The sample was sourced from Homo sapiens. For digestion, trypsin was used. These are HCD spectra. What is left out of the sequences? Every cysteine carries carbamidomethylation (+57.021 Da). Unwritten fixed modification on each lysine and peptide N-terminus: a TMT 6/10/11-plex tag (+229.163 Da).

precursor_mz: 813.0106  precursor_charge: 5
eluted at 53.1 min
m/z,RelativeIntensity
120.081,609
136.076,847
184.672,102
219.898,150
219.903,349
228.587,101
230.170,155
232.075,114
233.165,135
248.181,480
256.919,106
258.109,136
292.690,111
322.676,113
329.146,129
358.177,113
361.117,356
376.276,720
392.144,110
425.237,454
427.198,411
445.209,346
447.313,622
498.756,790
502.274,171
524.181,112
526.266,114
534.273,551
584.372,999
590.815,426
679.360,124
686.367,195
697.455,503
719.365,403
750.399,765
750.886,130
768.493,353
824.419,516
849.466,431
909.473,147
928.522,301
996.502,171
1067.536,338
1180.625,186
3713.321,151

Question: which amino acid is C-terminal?
That is lysine (K).

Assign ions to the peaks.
{"376.276": "y1 +K", "447.313": "y2 +A", "584.372": "y3 +H", "292.690": "y3 2+", "697.455": "y4 +I", "768.493": "y5 +A", "928.522": "y6 +C", "686.367": "y10 2+", "750.886": "y11 2+ +E", "824.419": "y12 2+ +F", "909.473": "y14 2+ +GL", "679.360": "b4", "750.399": "b5 +A", "849.466": "b6 +V", "996.502": "b7 +M(+15.99)", "1067.536": "b8 +A", "1180.625": "b9 +L", "232.075": "internal-AC", "258.109": "internal-QE", "329.146": "internal-QEA", "361.117": "internal-EAC", "392.144": "internal-FED", "524.181": "internal-CEAY", "120.081": "imm F", "136.076": "imm Y", "230.170": "whole tag"}

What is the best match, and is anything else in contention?
FQSSAVM(+15.99)ALQEACEAYLVGLFEDTNLCAIHAK
Certainty: high, 99%

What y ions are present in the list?
y1, y2, y3, y4, y5, y6, y10, y11, y12 and y14.

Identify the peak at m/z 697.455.
m/z 697.455 = y4; the last 4 residues (IHAK), charge 1+.

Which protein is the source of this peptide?
Histone H3.1 (H3C1, P68431), residues 85 to 116.